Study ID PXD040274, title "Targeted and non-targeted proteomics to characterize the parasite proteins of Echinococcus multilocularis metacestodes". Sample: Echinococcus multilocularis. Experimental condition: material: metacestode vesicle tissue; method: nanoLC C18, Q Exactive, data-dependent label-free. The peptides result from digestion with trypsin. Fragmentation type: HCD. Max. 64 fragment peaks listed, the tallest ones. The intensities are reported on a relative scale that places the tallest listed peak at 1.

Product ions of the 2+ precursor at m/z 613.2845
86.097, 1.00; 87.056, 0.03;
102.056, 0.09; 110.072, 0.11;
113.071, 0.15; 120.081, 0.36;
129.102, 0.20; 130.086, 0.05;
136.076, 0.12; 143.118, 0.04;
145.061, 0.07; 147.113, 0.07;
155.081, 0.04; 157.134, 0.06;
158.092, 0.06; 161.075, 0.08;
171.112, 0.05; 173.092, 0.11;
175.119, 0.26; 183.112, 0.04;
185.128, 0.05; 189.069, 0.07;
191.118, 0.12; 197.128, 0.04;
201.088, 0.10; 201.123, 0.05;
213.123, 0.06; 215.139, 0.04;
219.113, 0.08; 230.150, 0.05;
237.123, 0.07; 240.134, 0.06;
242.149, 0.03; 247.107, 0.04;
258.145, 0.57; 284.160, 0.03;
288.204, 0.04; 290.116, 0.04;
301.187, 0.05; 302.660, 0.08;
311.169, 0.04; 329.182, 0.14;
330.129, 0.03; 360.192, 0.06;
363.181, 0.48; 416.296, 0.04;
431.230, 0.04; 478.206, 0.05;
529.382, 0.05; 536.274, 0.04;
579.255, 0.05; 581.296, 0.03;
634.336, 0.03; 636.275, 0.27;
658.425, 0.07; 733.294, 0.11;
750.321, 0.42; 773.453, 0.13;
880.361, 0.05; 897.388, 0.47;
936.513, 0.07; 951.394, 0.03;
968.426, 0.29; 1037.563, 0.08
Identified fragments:
y1 +R: 175.119
y3 +GM: 363.181
y4 +D: 478.206
y5 +T: 579.255
y6 +G: 636.275
y7 +N: 750.321
y8 +F: 897.388
y9 +A: 968.426
b2 +SG: 145.061
b3 +L: 258.145
b4 +A: 329.182
y1-17: 158.092
y7-17: 733.294
y8-17: 880.361
y9-17: 951.394
b3-18: 240.134
b4-18: 311.169
a3: 230.150
a4: 301.187
int GL-28: 143.118
int LA-28: 157.134
int GL: 171.112
int LA: 185.128
int AF-28: 191.118
int AF: 219.113
int GLA: 242.149
immonium L/I: 86.097
immonium N: 87.056
immonium F: 120.081
Match: SGLAFNGTDGMR, probability 0.99
Modifications: none
Elemental formula: C50H80N16O18S
Theoretical neutral mass: 1224.5557 Da
Explained intensity: 69%
Backbone bonds with an ion: 9 of 11
Species: Echinococcus multilocularis
Probably co-isolated: GMTYDEIKIR [z=2] - b2 189.069, y2 288.204, b3 290.116, y3 416.296, y4 529.382, y5 658.425, y6 773.453, y7 936.513, y8 1037.563